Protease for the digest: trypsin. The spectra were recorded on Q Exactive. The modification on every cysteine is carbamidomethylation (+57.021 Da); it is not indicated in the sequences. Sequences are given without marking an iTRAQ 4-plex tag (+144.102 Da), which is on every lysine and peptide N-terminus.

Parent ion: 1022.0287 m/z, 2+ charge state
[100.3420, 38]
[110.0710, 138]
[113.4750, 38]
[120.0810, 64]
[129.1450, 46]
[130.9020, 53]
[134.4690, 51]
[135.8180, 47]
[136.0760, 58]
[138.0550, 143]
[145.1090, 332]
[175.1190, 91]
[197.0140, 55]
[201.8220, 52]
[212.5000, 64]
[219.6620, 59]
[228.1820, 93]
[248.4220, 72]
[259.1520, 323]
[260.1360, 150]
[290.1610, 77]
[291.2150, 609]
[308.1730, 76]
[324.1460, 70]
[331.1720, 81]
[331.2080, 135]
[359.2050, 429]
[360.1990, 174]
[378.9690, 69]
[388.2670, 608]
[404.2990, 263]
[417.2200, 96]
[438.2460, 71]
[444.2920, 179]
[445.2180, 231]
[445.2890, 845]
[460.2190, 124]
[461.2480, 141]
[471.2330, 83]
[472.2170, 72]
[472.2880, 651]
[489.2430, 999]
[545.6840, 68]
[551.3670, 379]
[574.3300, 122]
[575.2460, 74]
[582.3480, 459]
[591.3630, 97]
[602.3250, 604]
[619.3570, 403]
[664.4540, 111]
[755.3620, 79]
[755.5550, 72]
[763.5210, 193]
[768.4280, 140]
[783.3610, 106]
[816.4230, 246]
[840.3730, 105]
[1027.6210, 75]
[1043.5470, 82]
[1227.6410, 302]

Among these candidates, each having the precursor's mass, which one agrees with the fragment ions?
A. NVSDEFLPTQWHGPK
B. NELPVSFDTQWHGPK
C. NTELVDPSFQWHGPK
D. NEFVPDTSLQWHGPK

Option C.

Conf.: 99%
Assigned peaks:
489.24	b3+
445.29	y3+
291.22	y1+
388.27	y2+
602.33	b4+
582.35	y4+
145.11	tag ion
259.15	b1+
1227.64	y9+
816.42	b6+
360.20	b2+
461.25	a3+
768.43	y5+
110.07	immonium H
460.22	PSFQ internal
574.33	a4+
783.36	PSFQWH internal
471.23	b3-H2O+
1043.55	y7+
472.22	b3-NH3+
324.15	WH internal
120.08	immonium F